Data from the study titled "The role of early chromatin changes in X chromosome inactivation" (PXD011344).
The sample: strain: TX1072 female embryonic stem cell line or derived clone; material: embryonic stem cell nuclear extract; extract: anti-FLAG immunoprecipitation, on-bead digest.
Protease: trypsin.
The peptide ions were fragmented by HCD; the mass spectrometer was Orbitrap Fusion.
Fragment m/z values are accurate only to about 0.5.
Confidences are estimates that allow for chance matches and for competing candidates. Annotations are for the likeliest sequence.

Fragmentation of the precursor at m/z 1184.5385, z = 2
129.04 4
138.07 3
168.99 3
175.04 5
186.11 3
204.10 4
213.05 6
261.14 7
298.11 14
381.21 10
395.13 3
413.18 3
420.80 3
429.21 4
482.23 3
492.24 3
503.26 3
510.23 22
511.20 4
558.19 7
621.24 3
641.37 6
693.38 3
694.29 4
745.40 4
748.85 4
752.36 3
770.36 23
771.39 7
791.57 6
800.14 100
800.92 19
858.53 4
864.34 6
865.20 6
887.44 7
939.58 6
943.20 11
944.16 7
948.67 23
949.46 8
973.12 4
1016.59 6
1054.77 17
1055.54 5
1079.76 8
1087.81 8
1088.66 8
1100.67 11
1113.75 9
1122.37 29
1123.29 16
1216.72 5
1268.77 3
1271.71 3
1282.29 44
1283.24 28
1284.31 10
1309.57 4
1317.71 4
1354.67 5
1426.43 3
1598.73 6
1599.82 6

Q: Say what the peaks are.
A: 175.04 y1, 261.14 b2, 503.26 y4, 641.37 b6, 745.40 y7, 752.36 b7-H2O, 770.36 b7, 771.39 b7 iso1, 800.14 y16^2, 887.44 y9, 948.67 y19^2, 1016.59 y10, 1054.77 y21^2, 1216.72 y12, 1317.71 y13, 1598.73 y16, 1599.82 y16 iso1

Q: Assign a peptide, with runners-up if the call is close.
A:
1) MEPDPAEPPSTTVEAANGAEQAR	99%

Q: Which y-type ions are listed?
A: y1, y4, y7, y9, y10, y12, y13, y16, y19 and y21.